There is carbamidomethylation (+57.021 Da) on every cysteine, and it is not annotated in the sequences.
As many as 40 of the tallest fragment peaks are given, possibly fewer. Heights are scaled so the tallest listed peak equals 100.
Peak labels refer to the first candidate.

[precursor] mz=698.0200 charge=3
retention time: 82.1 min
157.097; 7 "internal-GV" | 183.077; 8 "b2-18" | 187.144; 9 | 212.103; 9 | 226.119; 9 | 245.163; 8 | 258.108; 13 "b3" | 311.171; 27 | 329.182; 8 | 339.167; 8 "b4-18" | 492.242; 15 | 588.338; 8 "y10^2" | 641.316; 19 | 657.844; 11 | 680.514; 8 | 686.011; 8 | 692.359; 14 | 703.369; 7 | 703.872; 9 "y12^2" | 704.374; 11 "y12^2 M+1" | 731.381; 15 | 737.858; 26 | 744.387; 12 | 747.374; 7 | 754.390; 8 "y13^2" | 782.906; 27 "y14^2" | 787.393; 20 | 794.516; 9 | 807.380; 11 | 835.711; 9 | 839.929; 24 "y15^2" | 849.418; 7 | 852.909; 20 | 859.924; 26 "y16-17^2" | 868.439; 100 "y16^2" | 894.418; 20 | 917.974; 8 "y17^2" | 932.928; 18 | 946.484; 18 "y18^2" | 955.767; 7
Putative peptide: EAGVGNGTCAPVRLPFSGFR
Posterior probability: 0.90
Competing matches: none
Formula: C91H142N28O27S; Calculated mass: 2091.0320 Da; Precursor mass error: +3.0 ppm; Matched intensity: 46%; Backbone bonds with an ion: 8 of 19; From protein: m7GpppX diphosphatase (DCPS, Q96C86); Residues: 29-48; Taxon: Homo sapiens; Precursor neutral mass: 2091.038 Da; Stretches of unproven order: E1-A2, C9-A10, P11-R20

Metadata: The sample is from Homo sapiens. Conditions of this sample: strain: U2OS; treatment: untreated; time: 0 h; extract: His10-SUMO-2 conjugate purification (denaturing). The proteins were cleaved with trypsin. Frag. method: HCD.